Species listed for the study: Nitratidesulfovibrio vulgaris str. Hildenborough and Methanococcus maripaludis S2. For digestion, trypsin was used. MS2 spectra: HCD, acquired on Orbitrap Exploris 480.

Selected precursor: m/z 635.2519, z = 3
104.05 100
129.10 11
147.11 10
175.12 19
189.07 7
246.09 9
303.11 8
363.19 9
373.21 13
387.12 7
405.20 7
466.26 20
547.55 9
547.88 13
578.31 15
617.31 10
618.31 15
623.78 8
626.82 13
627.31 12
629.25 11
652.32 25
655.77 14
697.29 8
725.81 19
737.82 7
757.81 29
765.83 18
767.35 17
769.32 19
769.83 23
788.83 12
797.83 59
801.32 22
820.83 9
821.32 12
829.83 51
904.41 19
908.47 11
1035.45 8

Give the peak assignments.
immonium M = 104.05, y1 = 175.12, internal GM = 189.07, b3 = 246.09, b4 = 303.11, y4 = 466.26, y11-CH4SO++ = 623.78, precursor-H2O+++ = 629.25, y6 = 652.32, y11++ = 655.77, y13-CH4SO++ = 725.81, y13++ = 757.81, y7 = 767.35, y14-CH4SO++ = 769.32, y14-CH4SO++ isotope = 769.83, y15-CH4SO++ = 797.83, y14++ = 801.32, y15-H2O++ = 820.83, y15-NH3++ = 821.32, y15++ = 829.83, y8 = 904.41, y9 = 1035.45

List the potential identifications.
1. GGMGSGM[Oxidation]M[Oxidation]QMHDGEGPHR: highly likely
2. GGMGSGM[Oxidation]MQM[Oxidation]HDGEGPHR: less likely
Positional isomers that this scan does not fully resolve.

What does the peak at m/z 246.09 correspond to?
The peak at m/z 246.09 is b3: the first 3 residues (GGM), charge 1+.

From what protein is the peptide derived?
Zinc resistance-associated protein homolog (DVU_3384, Q725P0, Nitratidesulfovibrio vulgaris), residues 152 to 169.

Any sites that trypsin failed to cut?
No.